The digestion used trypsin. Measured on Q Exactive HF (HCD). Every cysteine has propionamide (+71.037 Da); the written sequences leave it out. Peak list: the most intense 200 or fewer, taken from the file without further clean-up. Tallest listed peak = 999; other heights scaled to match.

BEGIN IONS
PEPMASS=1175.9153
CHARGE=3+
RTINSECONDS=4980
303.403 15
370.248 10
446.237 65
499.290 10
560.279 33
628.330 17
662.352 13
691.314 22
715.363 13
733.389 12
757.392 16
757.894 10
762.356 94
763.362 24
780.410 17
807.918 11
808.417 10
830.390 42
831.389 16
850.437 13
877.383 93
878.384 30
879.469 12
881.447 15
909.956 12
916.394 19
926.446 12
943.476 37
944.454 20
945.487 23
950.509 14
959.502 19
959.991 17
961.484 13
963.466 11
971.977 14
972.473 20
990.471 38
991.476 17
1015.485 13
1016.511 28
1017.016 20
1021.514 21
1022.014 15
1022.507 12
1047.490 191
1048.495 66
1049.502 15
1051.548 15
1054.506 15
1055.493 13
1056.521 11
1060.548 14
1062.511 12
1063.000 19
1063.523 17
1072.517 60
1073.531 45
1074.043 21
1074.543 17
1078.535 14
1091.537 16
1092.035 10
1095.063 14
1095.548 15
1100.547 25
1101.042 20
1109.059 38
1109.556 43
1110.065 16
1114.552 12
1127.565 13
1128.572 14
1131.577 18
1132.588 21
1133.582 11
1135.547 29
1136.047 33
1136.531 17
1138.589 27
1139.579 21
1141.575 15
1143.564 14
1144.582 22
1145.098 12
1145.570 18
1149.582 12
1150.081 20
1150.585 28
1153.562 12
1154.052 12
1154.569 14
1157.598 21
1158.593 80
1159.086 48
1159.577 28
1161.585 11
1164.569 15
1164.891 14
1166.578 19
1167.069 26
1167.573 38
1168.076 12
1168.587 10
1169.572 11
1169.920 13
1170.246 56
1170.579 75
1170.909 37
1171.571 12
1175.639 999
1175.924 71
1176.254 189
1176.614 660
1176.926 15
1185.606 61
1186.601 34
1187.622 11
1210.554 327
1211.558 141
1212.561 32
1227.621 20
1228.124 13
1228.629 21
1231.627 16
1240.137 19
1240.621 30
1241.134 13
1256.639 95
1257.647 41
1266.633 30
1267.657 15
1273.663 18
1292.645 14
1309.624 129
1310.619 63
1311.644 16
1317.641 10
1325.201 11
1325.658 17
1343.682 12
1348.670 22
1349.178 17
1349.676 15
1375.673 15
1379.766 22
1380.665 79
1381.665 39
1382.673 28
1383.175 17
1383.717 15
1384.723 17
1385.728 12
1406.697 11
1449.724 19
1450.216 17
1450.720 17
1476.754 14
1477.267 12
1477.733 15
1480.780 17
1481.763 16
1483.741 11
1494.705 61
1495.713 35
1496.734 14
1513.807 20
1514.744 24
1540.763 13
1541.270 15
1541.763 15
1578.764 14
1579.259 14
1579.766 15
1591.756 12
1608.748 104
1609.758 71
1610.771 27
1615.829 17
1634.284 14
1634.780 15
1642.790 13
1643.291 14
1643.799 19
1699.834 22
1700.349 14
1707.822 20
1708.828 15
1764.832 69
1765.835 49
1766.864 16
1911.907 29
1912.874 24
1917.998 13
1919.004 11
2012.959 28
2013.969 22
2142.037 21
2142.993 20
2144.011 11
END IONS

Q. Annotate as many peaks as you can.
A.
b3 370.248
y4 446.237
b4 499.290
y5 560.279
b5 628.330
y6 691.314
b6 715.363
b13^2 757.392
b13^2 isotope 757.894
y7 762.356
y7 isotope 763.362
b14^2 807.918
b14^2 isotope 808.417
b7 830.390
b7 isotope 831.389
y8 877.383
y8 isotope 878.384
b15^2 881.447
b16^2 909.956
b8-NH3 926.446
b8 943.476
b17^2 959.502
y9-H2O 972.473
y9 990.471
y9 isotope 991.476
b18^2 1016.511
b18^2 isotope 1017.016
y10 1047.490
y10 isotope 1048.495
y10 2nd isotope 1049.502
b9-H2O 1054.506
b9-NH3 1055.493
y20-H2O^2 1062.511
y20-NH3^2 1063.000
b9 1072.517
b20-NH3^2 1100.547
b20-NH3^2 isotope 1101.042
b20^2 1109.059
b20^2 isotope 1109.556
b20^2 2nd isotope 1110.065
y21^2 1135.547
y21^2 isotope 1136.047
b21-H2O^2 1149.582
b21-NH3^2 1150.081
b21-NH3^2 isotope 1150.585
b21^2 1158.593
b21^2 isotope 1159.086
parent-NH3^3 1170.246
parent-NH3^3 isotope 1170.579
parent-NH3^3 2nd isotope 1170.909
b10 1185.606
b10 isotope 1186.601
y11 1210.554
y11 isotope 1211.558
y11 2nd isotope 1212.561
y23^2 1227.621
y23^2 isotope 1228.124
y23^2 2nd isotope 1228.629
b22-NH3^2 1231.627
b22^2 1240.137
b11 1256.639
b11 isotope 1257.647
y12 1309.624
y12 isotope 1310.619
y25^2 1348.670
y25^2 isotope 1349.178
y25^2 2nd isotope 1349.676
y13 1380.665
y13 isotope 1381.665
y13 2nd isotope 1382.673
b12 1384.723
b12 isotope 1385.728
y27^2 1449.724
y27^2 isotope 1450.216
y27^2 2nd isotope 1450.720
b27^2 1483.741
y14 1494.705
y14 isotope 1495.713
b28^2 1540.763
b28^2 isotope 1541.270
b28^2 2nd isotope 1541.763
y29^2 1578.764
y29^2 isotope 1579.259
y29^2 2nd isotope 1579.766
y15 1608.748
y15 isotope 1609.758
y15 2nd isotope 1610.771
y30-NH3^2 1634.284
y30-NH3^2 isotope 1634.780
y30^2 1642.790
y30^2 isotope 1643.291
y30^2 2nd isotope 1643.799
y16 1707.822
y16 isotope 1708.828
y17 1764.832
y17 isotope 1765.835
y18 1911.907
b17 1917.998
b17 isotope 1919.004
y19 2012.959
y19 isotope 2013.969

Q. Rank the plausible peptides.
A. KLQEESDLELAKETFGVNNAVYGIDAMNPSSR [99%]

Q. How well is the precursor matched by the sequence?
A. Theory gives m/z 1175.9104; the error is then +4.2 ppm.

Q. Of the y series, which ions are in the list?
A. y4, y5, y6, y7, y8, y9, y10, y11, y12, y13, y14, y15, y16, y17, y18, y19, y21, y23, y25, y27, y29 and y30.

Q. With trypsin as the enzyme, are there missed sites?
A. After K1 and K12; 2 in total.